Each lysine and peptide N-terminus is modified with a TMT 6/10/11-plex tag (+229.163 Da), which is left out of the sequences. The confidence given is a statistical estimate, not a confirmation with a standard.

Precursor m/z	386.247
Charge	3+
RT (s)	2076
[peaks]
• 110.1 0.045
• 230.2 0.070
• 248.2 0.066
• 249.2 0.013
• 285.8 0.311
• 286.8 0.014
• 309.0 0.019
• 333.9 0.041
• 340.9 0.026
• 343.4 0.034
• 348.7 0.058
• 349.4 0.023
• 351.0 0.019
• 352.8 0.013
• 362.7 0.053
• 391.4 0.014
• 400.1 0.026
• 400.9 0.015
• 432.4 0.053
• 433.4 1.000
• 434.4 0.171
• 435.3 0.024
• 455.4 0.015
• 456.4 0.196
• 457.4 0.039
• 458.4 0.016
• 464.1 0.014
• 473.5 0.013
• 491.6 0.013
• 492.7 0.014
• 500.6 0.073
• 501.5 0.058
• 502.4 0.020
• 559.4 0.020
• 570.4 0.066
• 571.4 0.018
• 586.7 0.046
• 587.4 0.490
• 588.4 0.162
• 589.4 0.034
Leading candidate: IINDLLAR
Confidence in the match: moderate
Peak assignments:
m/z 456.4: b2 or b6^2
m/z 587.4: y5
m/z 588.4: y5 13C

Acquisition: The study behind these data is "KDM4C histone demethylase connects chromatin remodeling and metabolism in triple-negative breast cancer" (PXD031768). The sample comes from Homo sapiens. Sample details: extract: KDM4C chromatin immunoprecipitation (RIME). The digesting enzyme was trypsin. Precursors were fragmented using CID; instrument: LTQ Orbitrap Velos. Fragment m/z values are accurate only to about 0.5.